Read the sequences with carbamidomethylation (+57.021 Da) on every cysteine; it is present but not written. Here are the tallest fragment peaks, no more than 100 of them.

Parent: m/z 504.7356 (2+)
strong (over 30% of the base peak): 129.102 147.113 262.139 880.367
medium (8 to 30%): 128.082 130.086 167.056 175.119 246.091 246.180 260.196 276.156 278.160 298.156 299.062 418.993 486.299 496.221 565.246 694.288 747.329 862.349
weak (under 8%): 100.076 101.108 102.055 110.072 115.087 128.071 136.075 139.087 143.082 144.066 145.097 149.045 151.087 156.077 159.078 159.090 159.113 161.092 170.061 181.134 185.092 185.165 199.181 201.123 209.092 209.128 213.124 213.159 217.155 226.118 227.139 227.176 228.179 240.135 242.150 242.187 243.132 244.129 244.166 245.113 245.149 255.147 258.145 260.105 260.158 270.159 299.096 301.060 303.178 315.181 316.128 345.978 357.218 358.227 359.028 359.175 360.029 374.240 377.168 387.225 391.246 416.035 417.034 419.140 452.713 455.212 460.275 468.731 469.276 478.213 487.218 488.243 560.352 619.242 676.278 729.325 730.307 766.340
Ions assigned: 101.108 (a(1)), 102.055 (E immonium), 129.102 (y(1)-H2O), 130.086 (y(1)-NH3), 147.113 (y(1)), 159.090 (W immonium), 244.129 (y(2)-H2O), 245.113 (y(2)-NH3), 262.139 (y(2)), 298.156 (b(2)-NH3), 315.181 (b(2)), 377.168 (y(3)), 419.140 (internal-STDD), 478.213 (y(4)), 496.221 (precursor-NH3++), 565.246 (y(5)), 676.278 (y(6)-H2O), 694.288 (y(6)), 729.325 (b(6)-H2O), 730.307 (b(6)-NH3), 747.329 (b(6)), 862.349 (b(7)), 880.367 (y(7))
Best match: KWESTDDK [very high, 99%]
Molecular formula: C43H65N11O17
Calculated mass: 1007.4560 Da
Precursor mass error: +0.7 ppm
Share of listed intensity explained: 50%
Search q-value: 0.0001
Protein match: Small ribosomal subunit protein uS5c (AXG93_4346s1010, A0A176WU79)
Location: 110-117
Organism: Marchantia polymorpha
Order taken from the database: none

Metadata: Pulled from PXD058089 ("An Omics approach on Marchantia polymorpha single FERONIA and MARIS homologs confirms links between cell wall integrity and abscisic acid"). The sample analysed here came from Marchantia polymorpha. Sample conditions: run type: fraction series; material: thallus with rhizoids; pooled conditions: Tak-1, Tak-2, Mpfer-1, Mpmri-1; extract: strong cation exchange fractionation; fraction: SCX fraction 7. The proteins underwent trypsin digestion. Recorded with HCD fragmentation (instrument: Q Exactive Plus).